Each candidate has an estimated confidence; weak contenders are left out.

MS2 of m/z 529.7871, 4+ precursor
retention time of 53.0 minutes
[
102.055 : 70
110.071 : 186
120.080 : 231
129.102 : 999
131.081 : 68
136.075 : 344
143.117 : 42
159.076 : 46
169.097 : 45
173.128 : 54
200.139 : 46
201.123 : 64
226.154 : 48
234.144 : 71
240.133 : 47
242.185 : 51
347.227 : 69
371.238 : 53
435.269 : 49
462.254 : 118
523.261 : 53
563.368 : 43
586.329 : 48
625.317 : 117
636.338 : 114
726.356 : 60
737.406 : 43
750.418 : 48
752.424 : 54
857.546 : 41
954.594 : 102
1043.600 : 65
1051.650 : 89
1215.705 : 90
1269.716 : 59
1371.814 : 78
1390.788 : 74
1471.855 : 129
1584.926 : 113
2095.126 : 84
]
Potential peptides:
- SANLHLPKLSISETYDLKS 90%
Theoretical neutral mass: 2115.1212 Da
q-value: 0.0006
Source protein: Alpha-1-antiproteinase (SERPINA1, P34955)
Location: 305-323
Protein's organism: Bos taurus
Observed mass: 2115.119 Da
Residues whose order the peaks leave open: S1-A2, N3-H5, P7-T14, K18-S19
Marked peaks: 136.075 -> Imm-Y, 110.071 -> Imm-H, 462.254 -> y4, 625.317 -> y5, 636.338 -> b6, 234.144 -> y2, 102.055 -> Imm-E, 347.227 -> y3, 131.081 -> a2, 1043.600 -> b10-H2O, 523.261 -> b5, 159.076 -> b2, 737.406 -> b14-H2O++

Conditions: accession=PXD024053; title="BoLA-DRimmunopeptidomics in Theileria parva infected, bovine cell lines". The sample was obtained from Bos taurus. Immunopeptidomics of Theileria parva-infected bovine lymphocyte cell lines with defined BoLA genotypes, to identify parasite peptides presented by BoLA-I and BoLA-DR as candidate T-cell antigens. These runs hold BoLA-DR (ILA-21) eluted peptides from individual cell lines, split into pooled odd and even HPLC fractions. Enzyme field: none; sample not digested.